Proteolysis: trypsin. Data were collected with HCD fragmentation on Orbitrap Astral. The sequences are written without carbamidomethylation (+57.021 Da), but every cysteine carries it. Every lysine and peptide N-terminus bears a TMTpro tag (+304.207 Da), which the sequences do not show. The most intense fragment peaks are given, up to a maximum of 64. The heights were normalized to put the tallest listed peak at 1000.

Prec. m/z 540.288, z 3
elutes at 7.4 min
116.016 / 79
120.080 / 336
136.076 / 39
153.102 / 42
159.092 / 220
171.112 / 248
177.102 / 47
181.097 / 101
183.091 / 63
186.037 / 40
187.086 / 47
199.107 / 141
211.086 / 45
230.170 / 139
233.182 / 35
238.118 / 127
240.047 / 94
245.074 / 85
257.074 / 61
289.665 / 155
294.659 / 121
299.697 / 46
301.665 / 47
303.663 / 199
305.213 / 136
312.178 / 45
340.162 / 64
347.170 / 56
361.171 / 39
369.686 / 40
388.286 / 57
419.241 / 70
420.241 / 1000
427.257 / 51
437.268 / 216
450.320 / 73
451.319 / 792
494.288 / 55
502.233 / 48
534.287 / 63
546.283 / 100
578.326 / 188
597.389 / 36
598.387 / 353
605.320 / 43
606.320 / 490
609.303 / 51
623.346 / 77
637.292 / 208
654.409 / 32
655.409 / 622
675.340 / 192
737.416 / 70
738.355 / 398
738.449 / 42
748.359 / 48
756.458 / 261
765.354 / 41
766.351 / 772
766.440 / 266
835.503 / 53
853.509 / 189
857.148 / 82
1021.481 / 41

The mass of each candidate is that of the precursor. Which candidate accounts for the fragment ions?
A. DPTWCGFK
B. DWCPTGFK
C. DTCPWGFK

Pick B, DWCPTGFK. Matched b and y ions by option: 6 for A, 10 for B and 6 for C.

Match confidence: 0.99
Labelled peaks:
- 120.080: imm(F)
- 159.092: imm(W)
- 171.112: internal PT-CO
- 181.097: internal PT-H2O
- 199.107: internal PT
- 299.697: y2++
- 305.213: intact tag
- 420.241: b1
- 427.257: y5++
- 451.319: y1
- 534.287: prec-H2O+++
- 578.326: a2
- 598.387: y2
- 606.320: b2
- 655.409: y3
- 738.355: a3
- 738.449: y4-H2O
- 756.458: y4
- 766.351: b3
- 835.503: y5-H2O
- 853.509: y5